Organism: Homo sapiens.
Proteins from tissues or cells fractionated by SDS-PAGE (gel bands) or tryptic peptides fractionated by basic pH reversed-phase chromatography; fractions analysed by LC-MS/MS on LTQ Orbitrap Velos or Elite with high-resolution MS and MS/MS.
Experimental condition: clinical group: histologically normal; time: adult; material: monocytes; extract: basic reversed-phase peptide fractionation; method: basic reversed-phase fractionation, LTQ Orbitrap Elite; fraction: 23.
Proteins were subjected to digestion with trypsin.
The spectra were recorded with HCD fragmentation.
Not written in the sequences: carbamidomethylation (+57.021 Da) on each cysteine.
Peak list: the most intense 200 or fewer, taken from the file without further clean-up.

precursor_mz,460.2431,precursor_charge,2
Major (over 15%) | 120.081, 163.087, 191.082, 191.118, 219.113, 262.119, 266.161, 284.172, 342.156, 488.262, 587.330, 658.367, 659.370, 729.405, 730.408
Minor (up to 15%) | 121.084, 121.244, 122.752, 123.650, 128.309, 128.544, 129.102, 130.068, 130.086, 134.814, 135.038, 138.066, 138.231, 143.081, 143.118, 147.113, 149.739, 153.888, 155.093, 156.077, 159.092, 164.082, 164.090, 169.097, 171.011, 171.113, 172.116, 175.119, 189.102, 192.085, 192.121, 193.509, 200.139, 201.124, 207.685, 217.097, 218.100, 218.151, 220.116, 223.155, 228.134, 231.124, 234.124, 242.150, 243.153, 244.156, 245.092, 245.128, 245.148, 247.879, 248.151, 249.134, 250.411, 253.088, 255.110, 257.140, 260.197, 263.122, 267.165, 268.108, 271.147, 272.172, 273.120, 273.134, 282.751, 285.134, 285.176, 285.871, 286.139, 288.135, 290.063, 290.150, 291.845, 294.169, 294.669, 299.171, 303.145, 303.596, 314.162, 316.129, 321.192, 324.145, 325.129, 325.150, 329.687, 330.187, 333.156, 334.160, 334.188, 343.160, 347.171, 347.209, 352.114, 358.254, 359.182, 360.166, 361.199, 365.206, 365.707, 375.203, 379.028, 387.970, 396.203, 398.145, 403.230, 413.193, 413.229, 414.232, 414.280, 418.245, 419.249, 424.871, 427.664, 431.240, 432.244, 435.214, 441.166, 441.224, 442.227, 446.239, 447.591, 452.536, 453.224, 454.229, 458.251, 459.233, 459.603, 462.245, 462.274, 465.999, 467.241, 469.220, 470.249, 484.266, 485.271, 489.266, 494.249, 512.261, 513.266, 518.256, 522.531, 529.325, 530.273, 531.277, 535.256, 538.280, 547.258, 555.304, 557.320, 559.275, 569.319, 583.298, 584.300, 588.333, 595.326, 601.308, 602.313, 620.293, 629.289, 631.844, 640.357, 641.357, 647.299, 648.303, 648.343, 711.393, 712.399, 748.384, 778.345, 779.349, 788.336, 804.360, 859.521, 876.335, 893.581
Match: [+43.0058]-FAAVGFHK - 0.99
Mods: carbamylation on the N-terminus
Molecular formula: C44H62N12O10
Calculated monoisotopic mass: 918.4712 Da
Explained intensity: 66%
Bond coverage: 7 of 7
Order not fixed by the main ion series: none
Fragment assignments: imm. F = 120.081 | imm. F isotope = 121.084 | y1-H2O = 129.102 | y1-NH3 = 130.086 | internal-AA = 143.081 | internal-AV-CO = 143.118 | y1 = 147.113 | a1 = 163.087 | a1 isotope = 164.090 | internal-AV = 171.113 | b1 = 191.082 | b1 isotope = 192.085 | internal-AVG = 228.134 | a2 = 234.124 | internal-AAV = 242.150 | internal-FH-CO = 257.140 | b2 = 262.119 | b2 isotope = 263.122 | y2-H2O = 266.161 | y2-H2O isotope = 267.165 | y2 = 284.172 | internal-FH = 285.134 | y2 isotope = 285.176 | internal-FH isotope = 286.139 | y5++ = 294.169 | y5++ isotope = 294.669 | internal-AAVG = 299.171 | y6++ = 329.687 | y6++ isotope = 330.187 | b3 = 333.156 | b3 isotope = 334.160 | internal-GFH = 342.156 | internal-GFH isotope = 343.160 | y7++ = 365.206 | y7++ isotope = 365.707 | internal-AVGF = 375.203 | y3-H2O = 413.229 | y3-H2O isotope = 414.232 | y3 = 431.240 | y3 isotope = 432.244 | internal-VGFH = 441.224 | internal-VGFH isotope = 442.227 | y4-H2O = 470.249 | y4 = 488.262 | y4 isotope = 489.266 | y5 = 587.330 | y5 isotope = 588.333 | y6 = 658.367 | y6 isotope = 659.370 | y7 = 729.405 | y7 isotope = 730.408